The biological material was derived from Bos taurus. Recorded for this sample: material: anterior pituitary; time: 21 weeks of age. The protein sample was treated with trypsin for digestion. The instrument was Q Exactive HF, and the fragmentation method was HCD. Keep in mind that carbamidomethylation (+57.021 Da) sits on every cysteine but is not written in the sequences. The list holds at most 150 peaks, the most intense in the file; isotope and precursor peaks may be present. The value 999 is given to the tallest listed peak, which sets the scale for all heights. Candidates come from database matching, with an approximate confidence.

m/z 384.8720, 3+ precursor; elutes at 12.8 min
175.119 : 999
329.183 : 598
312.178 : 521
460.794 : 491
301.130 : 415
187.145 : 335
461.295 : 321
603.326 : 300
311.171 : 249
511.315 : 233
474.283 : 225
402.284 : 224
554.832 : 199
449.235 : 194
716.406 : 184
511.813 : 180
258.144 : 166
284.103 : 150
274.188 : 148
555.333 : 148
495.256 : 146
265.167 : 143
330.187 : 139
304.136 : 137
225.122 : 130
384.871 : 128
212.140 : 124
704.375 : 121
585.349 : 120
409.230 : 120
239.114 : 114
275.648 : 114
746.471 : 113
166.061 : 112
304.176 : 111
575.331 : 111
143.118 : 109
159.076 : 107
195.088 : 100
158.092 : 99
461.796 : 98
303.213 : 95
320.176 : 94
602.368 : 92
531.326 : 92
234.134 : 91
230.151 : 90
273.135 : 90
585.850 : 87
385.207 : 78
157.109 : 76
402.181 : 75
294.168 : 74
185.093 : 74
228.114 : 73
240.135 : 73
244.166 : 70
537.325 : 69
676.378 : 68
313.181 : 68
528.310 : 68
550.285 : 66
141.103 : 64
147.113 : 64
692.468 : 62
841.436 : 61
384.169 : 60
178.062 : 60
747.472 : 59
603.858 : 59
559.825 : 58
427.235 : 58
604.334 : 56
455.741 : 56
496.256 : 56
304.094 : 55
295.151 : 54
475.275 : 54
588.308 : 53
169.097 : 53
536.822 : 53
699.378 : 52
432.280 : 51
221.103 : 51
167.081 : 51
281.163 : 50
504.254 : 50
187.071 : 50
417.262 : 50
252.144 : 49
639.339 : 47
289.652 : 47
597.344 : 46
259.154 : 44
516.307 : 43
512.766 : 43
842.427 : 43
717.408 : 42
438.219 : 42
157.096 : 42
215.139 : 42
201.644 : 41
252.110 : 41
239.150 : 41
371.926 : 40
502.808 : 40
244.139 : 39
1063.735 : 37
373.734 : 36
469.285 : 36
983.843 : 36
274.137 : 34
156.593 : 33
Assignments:
- 175.12: y1
- 312.18: y2
- 156.59: y2++
- 449.24: y3
- 225.12: y3++
- 550.29: y4
- 275.65: y4++
- 304.18: b2
- 417.26: b3
- 474.28: b4
- 603.33: b5
- 704.38: b6
- 841.44: b7
- 157.11: y1-H2O
- 158.09: y1-NH3
- 294.17: y2-H2O
- 295.15: y2-NH3
- 575.33: a5
- 676.38: a6
- 384.87: precursor+++
- 313.18: y2 isotope
- 385.21: precursor+++ isotope
- 604.33: b5 isotope
First choice: RFLGETHHR (99%)
Mods: none
Chemical formula: C50H77N19O13
Theoretical neutral mass: 1151.5948 Da
Precursor error: -0.6 ppm
Share of listed intensity explained: 29%
Bonds covered: 7 of 8
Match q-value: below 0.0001
Organism: Bos taurus
Observed mass: 1151.594 Da
Order taken from the database: R1-F2
Apparently also in the isolation window: YHTINGHNAEVRK/4 at m/z 385.45, with y1 147.11, b2 301.13, y2 303.21, b3 402.18, y3 402.28, y4 531.33, y6 716.41